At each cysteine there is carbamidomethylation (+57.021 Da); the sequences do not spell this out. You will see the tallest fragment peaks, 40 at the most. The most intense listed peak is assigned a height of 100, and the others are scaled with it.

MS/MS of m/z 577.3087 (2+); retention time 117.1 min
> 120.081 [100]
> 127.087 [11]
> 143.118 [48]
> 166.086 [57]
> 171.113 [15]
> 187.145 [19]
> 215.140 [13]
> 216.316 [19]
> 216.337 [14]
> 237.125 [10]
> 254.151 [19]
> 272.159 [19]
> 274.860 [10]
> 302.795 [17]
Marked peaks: 166.09 [y1 +F], 237.13 [y2 +A], 171.11 [b2 +GI], 272.16 [b3 +T], 254.15 [b3-18], 143.12 [a2], 187.15 [IT-28 internal], 215.14 [IT internal], 120.08 [immonium F]
Suggested sequence: GITITSAATTAF
How sure: 0.75
Other candidates: something unlisted - 0.25
Neutral mass: 1152.603 Da

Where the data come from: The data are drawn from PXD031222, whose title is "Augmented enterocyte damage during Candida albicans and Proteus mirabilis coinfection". Species in the dataset: Candida albicans and Proteus mirabilis HI4320. Recorded for this sample: strain: HI4320; medium: KBM cell culture medium; treatment: none (unconditioned medium); time: 5 h. Cleaved with trypsin. The instrument used was Q Exactive HF.